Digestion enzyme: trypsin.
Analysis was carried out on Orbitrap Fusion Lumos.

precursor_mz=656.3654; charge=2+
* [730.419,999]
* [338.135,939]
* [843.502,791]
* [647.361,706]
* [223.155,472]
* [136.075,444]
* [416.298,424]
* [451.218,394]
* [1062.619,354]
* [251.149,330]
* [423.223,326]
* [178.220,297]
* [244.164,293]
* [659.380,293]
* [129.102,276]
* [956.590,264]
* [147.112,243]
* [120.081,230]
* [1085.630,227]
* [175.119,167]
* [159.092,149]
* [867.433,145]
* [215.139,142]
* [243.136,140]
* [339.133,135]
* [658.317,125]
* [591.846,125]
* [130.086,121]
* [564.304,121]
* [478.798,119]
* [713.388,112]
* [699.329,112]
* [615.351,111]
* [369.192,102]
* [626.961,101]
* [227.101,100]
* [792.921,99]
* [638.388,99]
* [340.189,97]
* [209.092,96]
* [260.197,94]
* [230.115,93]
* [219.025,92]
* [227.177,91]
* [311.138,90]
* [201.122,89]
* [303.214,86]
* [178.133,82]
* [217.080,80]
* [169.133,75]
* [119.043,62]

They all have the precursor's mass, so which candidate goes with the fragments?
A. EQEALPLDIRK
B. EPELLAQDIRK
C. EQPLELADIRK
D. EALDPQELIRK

B
b and y ions with a match: 4 for A, 11 for B, 4 for C and 4 for D.

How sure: confident, 99%
Fragment assignments:
147.112 y1
303.214 y2
416.298 y3
659.380 y5
730.419 y6
843.502 y7
956.590 y8
478.798 y8(2+)
1085.630 y9
591.846 y10(2+)
227.101 b2
129.102 y1-H2O
130.086 y1-NH3
713.388 y6-NH3
209.092 b2-H2O
338.135 b3-H2O
451.218 b4-H2O
564.304 b5-H2O
647.361 parent-H2O(2+)
215.139 internal EL-CO
227.177 internal LL
243.136 internal EL
340.189 internal PEL